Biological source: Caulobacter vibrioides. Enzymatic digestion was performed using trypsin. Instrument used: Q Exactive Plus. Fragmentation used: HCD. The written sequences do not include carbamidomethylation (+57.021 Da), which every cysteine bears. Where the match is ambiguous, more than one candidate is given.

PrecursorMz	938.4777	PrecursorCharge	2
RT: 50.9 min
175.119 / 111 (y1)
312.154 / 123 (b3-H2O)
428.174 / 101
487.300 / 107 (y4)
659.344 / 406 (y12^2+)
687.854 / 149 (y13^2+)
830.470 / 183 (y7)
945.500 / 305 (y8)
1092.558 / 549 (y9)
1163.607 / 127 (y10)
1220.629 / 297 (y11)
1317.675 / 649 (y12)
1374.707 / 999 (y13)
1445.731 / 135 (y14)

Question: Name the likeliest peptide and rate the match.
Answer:
* LSETAGPGAFDTEIQALR: confident, 99%

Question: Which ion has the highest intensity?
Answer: m/z 1374.707 = y13; the last 13 residues (GPGAFDTEIQALR), charge 1+.

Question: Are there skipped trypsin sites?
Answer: No site was missed.

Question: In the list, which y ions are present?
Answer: y1, y4, y7, y8, y9, y10, y11, y12, y13 and y14.